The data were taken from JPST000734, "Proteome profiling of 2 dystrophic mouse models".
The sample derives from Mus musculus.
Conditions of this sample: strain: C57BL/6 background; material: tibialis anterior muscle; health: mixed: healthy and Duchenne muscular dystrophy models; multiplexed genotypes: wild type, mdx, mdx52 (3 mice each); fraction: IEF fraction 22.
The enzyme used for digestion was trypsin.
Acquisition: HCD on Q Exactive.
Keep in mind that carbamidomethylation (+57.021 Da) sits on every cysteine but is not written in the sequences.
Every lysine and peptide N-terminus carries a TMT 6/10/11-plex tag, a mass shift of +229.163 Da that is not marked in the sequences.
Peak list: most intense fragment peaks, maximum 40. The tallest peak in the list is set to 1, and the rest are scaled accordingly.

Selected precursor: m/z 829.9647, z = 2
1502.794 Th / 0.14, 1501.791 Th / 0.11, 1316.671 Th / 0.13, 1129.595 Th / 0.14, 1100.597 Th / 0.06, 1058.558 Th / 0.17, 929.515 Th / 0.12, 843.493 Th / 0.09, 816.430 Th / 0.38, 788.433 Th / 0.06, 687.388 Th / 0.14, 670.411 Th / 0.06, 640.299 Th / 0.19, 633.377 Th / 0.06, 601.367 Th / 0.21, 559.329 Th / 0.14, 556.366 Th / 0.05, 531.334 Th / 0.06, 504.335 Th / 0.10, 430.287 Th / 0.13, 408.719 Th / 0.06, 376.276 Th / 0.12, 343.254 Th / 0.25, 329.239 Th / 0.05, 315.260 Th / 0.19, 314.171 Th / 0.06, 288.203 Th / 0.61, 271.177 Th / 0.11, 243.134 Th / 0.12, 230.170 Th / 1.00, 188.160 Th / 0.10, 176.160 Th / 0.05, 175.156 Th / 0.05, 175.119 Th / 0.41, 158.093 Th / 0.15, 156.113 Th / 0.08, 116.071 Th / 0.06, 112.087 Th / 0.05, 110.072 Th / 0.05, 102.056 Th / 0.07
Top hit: LSEQELEALELR
Confidence: 99%
Chemical formula: C69[13C]4H124N17[15N]O25 | Calculated monoisotopic mass: 1657.9090 Da | Error: +3.5 ppm | Share of listed intensity explained: 78% | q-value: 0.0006 | Observed mass: 1657.915 Da
Interpreted peaks:
immonium E: 102.056
immonium R-NH3: 112.087
y1-NH3: 158.093
y1: 175.119
cleaved tag: 230.170
EL internal: 243.134
y2-NH3: 271.177
y2: 288.203
LEA internal: 314.171
a1: 315.260
b1: 343.254
b2: 430.287
a3: 531.334
b3: 559.329
y5: 601.367
b4: 687.388
a5: 788.433
b5: 816.430
y7: 843.493
b6: 929.515
b7: 1058.558
y9: 1100.597
b8: 1129.595
y11: 1316.671